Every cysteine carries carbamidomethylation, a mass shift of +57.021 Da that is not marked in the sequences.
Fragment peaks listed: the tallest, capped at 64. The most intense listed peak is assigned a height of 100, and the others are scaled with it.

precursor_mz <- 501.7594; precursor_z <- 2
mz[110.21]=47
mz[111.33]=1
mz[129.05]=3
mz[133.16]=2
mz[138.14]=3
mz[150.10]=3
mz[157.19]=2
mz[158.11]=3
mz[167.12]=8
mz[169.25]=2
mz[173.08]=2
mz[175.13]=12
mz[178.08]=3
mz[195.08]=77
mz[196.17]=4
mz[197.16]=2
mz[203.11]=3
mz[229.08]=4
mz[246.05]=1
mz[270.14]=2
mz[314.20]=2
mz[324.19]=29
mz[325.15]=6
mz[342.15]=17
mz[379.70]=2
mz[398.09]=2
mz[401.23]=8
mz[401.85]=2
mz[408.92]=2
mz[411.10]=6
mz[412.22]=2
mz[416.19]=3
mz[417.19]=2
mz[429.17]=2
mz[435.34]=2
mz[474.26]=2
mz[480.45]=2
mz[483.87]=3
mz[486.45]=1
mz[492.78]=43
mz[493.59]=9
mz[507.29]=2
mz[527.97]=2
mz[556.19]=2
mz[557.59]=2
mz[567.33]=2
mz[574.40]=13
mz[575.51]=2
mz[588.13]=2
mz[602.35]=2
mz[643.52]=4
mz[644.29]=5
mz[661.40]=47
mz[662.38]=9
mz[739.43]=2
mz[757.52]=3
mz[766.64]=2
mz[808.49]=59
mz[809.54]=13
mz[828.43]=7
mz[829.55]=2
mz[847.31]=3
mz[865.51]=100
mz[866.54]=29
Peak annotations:
mz,ion
175.13,y1
416.19,y4
574.40,y6
661.40,y7
808.49,y8
865.51,y9
195.08,b2
342.15,b3
429.17,b4
644.29,b7
757.52,b8
828.43,b9
158.11,y1-NH3
229.08,y2-NH3
178.08,b2-NH3
324.19,b3-H2O
739.43,b8-H2O
167.12,a2
314.20,a3
401.23,a4
492.78,prec-H2O 2+
575.51,y6 13C
662.38,y7 13C
809.54,y8 13C
829.55,b9 13C
866.54,y9 13C
Proposed sequence: HGFSASGLAR [99%]
Monoisotopic mass: 1001.5043 Da
Mass error: -0.0 ppm
Matched intensity: 78%
Bond coverage: 8 of 9
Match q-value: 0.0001
From protein: DNA-binding protein (BK022_08630, A0A1S1P7D0)
Order taken from the database: A5-S6

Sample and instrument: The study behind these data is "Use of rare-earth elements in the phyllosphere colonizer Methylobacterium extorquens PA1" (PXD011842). The sample was taken from Methylorubrum extorquens PA1. Cells lysed in 8 M urea by sonication, reduced with TCEP, alkylated with iodoacetamide, trypsin-digested, C18-desalted; nanoLC on a 50 cm EASY-Spray C18 column, Orbitrap Fusion DDA top-speed with HCD and ion-trap MS2. The enzyme used for digestion was trypsin. The peptide ions were fragmented by HCD; the mass spectrometer was Orbitrap Fusion. Fragment m/z values are accurate only to about 0.5.